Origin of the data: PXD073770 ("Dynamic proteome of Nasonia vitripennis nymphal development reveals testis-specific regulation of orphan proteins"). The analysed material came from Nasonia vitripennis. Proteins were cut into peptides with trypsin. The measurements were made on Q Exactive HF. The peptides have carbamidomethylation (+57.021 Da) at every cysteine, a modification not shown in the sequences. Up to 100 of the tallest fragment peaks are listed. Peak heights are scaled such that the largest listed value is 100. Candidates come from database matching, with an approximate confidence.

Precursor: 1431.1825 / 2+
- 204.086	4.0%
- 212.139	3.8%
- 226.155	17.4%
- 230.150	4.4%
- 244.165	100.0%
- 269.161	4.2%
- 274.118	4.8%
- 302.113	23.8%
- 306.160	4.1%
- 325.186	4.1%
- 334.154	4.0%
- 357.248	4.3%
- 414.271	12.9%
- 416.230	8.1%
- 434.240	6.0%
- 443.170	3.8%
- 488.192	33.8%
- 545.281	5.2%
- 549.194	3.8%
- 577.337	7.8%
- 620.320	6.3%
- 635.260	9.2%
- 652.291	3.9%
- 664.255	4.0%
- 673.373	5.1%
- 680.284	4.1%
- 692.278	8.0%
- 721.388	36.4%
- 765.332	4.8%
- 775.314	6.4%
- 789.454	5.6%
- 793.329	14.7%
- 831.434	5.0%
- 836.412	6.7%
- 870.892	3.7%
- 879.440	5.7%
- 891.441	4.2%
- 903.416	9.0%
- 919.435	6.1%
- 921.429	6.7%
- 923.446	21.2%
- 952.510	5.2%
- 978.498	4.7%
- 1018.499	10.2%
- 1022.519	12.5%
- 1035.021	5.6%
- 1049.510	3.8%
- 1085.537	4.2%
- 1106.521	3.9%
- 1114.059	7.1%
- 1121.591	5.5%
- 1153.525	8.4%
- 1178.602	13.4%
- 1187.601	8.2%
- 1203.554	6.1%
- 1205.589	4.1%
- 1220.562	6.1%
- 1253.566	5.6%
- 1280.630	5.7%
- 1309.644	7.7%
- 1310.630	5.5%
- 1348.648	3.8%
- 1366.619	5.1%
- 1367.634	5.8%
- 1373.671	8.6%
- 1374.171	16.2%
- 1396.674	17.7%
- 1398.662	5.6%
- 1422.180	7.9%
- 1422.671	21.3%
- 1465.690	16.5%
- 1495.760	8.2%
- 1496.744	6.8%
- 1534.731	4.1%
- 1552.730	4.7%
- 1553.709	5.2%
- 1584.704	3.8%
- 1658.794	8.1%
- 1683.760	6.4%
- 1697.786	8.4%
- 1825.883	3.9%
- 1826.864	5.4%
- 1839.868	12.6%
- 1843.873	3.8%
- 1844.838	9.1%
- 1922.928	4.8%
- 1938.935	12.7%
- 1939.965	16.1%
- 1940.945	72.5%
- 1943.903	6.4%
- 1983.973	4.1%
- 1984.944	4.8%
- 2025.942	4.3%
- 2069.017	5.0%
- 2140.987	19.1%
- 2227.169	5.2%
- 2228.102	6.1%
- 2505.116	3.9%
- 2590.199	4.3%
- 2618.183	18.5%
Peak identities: y2 at 244.165 | y3 at 357.248 | y4 at 414.271 | y5 at 577.337 | y7 at 721.388 | y8 at 836.412 | y9 at 923.446 | y10 at 1022.519 | y11 at 1121.591 | y12 at 1178.602 | y13 at 1309.644 | y14 at 1396.674 | y15 at 1495.760 | y16 at 1658.794 | y18 at 1843.873 | y19 at 1940.945 | y20 at 2069.017 | y20++ at 1035.021 | y21++ at 1085.537 | y22++ at 1114.059 | y23++ at 1187.601 | y24++ at 1280.630 | y25++ at 1373.671 | b2 at 302.113 | b3 at 488.192 | b4 at 635.260 | b5 at 692.278 | b6 at 793.329 | b7 at 921.429 | b10 at 1203.554 | b11 at 1366.619 | b12 at 1465.690 | b13 at 1552.730 | b14 at 1683.760 | b15++ at 870.892 | b16 at 1839.868 | b17 at 1938.935 | b18 at 2025.942 | b19 at 2140.987 | b23 at 2505.116 | b24 at 2618.183 | y2-H2O at 226.155 | y18-H2O at 1825.883 | y18-NH3 at 1826.864 | y19-H2O at 1922.928 | b6-H2O at 775.314 | b7-H2O at 903.416 | b13-H2O at 1534.731 | a2 at 274.118 | a6 at 765.332 | a24 at 2590.199 | precursor-H2O++ at 1422.180 | precursor-NH3++ at 1422.671 | int(TK-H2O) at 212.139 | int(TK) at 230.150 | int(WF-CO) at 306.160 | int(WF) at 334.154 | int(FGTK) at 434.240 | b11 isotope at 1367.634 | y25++ isotope at 1374.171
Suggested sequence: DWWFGTKPGQYVSMGVVSDGSYGIPK - 99%
Chemical formula: C133H189N31O38S; Intensity explained: 76%; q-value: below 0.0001; Protein match: Malate dehydrogenase (100119291, A0A7M7G6L7); Residues: 256-281; Taxon: Nasonia vitripennis; Neutral mass: 2860.350 Da; Order taken from the database: G9-Q10, G20-S21, P25-K26